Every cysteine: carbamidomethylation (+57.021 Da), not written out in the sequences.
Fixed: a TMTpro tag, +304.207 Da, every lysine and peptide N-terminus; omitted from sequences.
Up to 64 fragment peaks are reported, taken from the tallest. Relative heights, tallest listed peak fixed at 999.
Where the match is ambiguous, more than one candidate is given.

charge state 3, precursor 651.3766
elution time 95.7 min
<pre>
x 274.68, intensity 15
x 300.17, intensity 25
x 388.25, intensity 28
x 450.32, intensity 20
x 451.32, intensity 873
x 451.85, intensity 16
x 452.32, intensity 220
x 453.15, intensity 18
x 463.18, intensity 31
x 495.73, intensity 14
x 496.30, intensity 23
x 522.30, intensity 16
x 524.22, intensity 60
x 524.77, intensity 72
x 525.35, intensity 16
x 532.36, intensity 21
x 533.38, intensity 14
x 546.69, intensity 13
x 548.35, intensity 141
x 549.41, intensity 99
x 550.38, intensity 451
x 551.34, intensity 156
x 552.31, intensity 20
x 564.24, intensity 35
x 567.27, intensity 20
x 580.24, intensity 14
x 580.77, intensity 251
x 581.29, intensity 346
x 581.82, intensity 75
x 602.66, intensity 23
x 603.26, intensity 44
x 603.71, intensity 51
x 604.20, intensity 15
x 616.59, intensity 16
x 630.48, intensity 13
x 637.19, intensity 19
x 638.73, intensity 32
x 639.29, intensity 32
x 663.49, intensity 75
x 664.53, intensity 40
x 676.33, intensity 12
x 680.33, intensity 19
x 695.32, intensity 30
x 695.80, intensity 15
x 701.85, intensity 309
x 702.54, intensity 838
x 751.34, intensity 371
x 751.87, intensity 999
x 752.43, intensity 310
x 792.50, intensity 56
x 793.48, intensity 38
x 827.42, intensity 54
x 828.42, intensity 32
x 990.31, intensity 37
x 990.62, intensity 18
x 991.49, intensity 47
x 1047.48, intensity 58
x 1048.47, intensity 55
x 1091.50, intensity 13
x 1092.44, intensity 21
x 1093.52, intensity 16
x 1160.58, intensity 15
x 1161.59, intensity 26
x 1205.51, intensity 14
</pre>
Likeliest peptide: GNGFFYGIELVK (confident, 99%)
Modified residues: only the fixed ones | Molecular formula: C81[13C]14H144N16[15N]4O23 | Theoretical neutral mass: 1951.1064 Da | Precursor error: +0.8 ppm | Order taken from the database: G1-F5, Y6-G7
Identified fragments:
y1	451.32
b7++	524.22
y2-H2O	532.36
y2	550.38
y2 M+1	551.34
b8++	581.29
y3	663.49
y3 M+1	664.53
b10++	701.85
b11++	751.87
y4	792.50
b5	827.42
b5 M+1	828.42
b7	1047.48
b8	1160.58

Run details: The sample originates from Streptomyces formicae. The sample: material: whole-cell biomass; medium: SFM agar; time: 5 days growth. The peptides result from digestion with trypsin. Acquisition details: instrument Orbitrap Eclipse, fragmentation CID. Fragment m/z values are accurate only to about 0.5.